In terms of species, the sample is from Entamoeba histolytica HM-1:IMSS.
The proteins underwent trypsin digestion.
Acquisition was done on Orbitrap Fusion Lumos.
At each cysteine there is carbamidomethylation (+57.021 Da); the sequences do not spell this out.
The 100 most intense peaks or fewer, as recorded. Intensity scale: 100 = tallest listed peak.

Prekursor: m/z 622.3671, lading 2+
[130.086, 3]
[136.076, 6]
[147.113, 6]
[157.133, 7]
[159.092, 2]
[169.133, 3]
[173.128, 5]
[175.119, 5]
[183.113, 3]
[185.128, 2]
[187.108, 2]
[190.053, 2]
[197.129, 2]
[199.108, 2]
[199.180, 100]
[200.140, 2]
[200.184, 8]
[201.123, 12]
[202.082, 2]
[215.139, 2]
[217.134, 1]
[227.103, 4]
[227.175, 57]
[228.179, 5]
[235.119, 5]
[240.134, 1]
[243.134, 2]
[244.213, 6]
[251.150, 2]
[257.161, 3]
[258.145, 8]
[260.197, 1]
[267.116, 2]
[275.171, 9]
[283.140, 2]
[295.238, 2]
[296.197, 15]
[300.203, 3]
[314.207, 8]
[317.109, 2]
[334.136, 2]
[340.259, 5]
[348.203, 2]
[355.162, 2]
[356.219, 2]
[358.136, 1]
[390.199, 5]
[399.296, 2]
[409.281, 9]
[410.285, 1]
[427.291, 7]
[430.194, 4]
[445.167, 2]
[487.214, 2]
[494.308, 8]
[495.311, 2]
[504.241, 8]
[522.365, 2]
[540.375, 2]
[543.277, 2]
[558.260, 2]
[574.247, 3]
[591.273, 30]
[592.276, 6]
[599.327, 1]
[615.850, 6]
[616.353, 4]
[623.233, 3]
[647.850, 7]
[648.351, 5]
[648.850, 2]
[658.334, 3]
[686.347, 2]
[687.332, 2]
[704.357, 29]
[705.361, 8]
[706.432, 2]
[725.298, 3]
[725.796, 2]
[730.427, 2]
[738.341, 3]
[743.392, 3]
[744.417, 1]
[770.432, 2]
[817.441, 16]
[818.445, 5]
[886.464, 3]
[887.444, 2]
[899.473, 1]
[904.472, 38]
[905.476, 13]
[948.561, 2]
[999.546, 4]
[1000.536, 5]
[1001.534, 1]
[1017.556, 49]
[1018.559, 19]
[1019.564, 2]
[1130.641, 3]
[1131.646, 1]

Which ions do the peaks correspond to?
147.11 -> y1, 275.17 -> y2, 390.20 -> y3, 504.24 -> y4, 591.27 -> y5, 704.36 -> y6, 817.44 -> y7, 904.47 -> y8, 1017.56 -> y9, 1130.64 -> y10, 227.18 -> b2, 340.26 -> b3, 427.29 -> b4, 540.38 -> b5, 130.09 -> y1-NH3, 257.16 -> y2-H2O, 258.15 -> y2-NH3, 487.21 -> y4-NH3, 574.25 -> y5-NH3, 686.35 -> y6-H2O, 687.33 -> y6-NH3, 886.46 -> y8-H2O, 887.44 -> y8-NH3, 999.55 -> y9-H2O, 1000.54 -> y9-NH3, 409.28 -> b4-H2O, 522.37 -> b5-H2O, 199.18 -> a2, 399.30 -> a4, 173.13 -> int LS-CO, 183.11 -> int LS-H2O, 201.12 -> int LS, 202.08 -> int SN, 296.20 -> int ILS-H2O, 314.21 -> int ILS, 317.11 -> int SND, 358.14 -> int NDQ, 430.19 -> int LSND, 445.17 -> int SNDQ, 200.18 -> a2 isotope, 228.18 -> b2 isotope, 410.29 -> b4-H2O isotope, 592.28 -> y5 isotope, 705.36 -> y6 isotope, 818.45 -> y7 isotope, 905.48 -> y8 isotope, 1001.53 -> y9-NH3 isotope, 1018.56 -> y9 isotope, 1019.56 -> y9 2nd isotope, 1131.65 -> y10 isotope

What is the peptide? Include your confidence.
{"LILSLLSNDQK": 0.99}

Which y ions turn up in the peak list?
y1, y2, y3, y4, y5, y6, y7, y8, y9 and y10.

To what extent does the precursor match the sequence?
m/z (calc) = 622.3665; error = +1.0 ppm.

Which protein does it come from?
Beta'-coat protein (EHI_118050, C4LYY9), residues 718 to 728.

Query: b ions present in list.
b2, b3, b4 and b5.